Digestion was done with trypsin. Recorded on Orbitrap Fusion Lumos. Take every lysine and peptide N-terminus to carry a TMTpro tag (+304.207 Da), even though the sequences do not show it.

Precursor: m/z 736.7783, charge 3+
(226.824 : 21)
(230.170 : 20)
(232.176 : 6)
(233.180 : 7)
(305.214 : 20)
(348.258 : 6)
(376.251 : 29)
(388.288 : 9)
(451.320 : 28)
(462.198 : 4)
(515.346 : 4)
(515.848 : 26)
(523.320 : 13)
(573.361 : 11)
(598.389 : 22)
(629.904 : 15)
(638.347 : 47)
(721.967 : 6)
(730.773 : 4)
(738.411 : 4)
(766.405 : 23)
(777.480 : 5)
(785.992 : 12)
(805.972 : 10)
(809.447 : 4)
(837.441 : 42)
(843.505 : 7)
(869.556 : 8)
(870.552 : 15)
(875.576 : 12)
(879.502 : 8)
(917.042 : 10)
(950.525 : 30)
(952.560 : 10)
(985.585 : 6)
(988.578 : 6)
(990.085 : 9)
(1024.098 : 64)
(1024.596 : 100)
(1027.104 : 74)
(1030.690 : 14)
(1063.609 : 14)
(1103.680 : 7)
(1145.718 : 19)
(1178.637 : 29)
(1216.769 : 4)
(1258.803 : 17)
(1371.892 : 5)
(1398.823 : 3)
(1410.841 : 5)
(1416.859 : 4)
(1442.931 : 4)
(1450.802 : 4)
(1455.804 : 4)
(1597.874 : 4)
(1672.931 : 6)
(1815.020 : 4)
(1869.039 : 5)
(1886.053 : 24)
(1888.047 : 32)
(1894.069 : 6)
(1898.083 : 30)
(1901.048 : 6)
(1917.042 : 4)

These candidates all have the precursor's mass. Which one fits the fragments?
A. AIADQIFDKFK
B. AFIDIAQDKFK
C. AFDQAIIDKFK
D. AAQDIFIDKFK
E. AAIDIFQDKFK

Answer C: AFDQAIIDKFK.

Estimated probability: 0.99
Explained peaks: 451.320 = y1, 598.389 = y2, 1030.690 = y3, 515.848 = y3++, 1145.718 = y4, 573.361 = y4++, 1258.803 = y5, 629.904 = y5++, 1371.892 = y6, 1442.931 = y7, 721.967 = y7++, 785.992 = y8++, 843.505 = y9++, 917.042 = y10++, 376.251 = b1, 523.320 = b2, 638.347 = b3, 766.405 = b4, 837.441 = b5, 950.525 = b6, 1063.609 = b7, 1178.637 = b8, 805.972 = b9++, 879.502 = b10++, 777.480 = y8-NH3++, 348.258 = a1, 738.411 = a4, 809.447 = a5, 730.773 = p-H2O+++, 462.198 = int. FDQA, 305.214 = whole tag